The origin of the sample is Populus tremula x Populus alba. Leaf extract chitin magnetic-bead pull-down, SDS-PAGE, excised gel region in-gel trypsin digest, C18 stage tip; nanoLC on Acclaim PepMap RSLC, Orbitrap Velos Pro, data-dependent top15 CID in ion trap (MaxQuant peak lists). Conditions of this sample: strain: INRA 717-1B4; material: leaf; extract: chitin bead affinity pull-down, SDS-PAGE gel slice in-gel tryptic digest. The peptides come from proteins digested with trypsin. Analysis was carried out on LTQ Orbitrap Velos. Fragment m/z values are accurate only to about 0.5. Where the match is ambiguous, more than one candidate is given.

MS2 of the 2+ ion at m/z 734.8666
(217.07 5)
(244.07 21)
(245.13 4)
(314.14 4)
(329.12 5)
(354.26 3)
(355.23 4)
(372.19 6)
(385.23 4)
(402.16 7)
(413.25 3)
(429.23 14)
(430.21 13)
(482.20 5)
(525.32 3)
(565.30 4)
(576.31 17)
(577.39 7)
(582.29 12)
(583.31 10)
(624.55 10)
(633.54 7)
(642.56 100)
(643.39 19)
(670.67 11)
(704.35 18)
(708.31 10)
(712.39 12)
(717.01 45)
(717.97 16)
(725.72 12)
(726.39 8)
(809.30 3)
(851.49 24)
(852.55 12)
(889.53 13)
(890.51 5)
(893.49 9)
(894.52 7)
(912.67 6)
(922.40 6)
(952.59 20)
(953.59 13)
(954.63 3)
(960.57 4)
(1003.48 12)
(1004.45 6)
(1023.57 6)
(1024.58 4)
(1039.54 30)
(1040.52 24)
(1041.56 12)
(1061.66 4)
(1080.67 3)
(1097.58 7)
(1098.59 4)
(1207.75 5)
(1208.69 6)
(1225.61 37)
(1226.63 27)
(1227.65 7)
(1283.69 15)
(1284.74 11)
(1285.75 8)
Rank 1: [+57.0215]-AGPFSTFQFGQPK
Estimated confidence: highly likely, 85%
Other possibilities: none of these [less likely, 15%]
Modified residues: carbamidomethylation on the N-terminus
Formula: C69H97N17O19
Calculated mass: 1467.7147 Da
Precursor error: +2.7 ppm
Bonds covered: 9 of 12
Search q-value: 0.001
Neutral mass: 1467.719 Da
Order not fixed by the main ion series: A1-G2, P3-F4, P12-K13
Identified fragments:
- y11^2+, 642.56
- b11, 1225.61
- y9, 1039.54
- b11 isotope, 1226.63
- y7, 851.49
- b9, 1040.52
- y2, 244.07
- y8, 952.59
- y6, 704.35
- y5, 576.31
- y11, 1283.69
- y4, 429.23
- b4, 430.21
- y8 isotope, 953.59
- b9 isotope, 1041.56
- y7 isotope, 852.55
- precursor-18^2+, 725.72
- y11 isotope, 1284.74
- b8, 893.49
- b10, 1097.58
- a4, 402.16
- y5 isotope, 577.39
- b8 isotope, 894.52
- y3, 372.19
- b11-17, 1208.69
- b9-17, 1023.57
- y3-17, 355.23
- b10 isotope, 1098.59
- b9-17 isotope, 1024.58
- y3-18, 354.26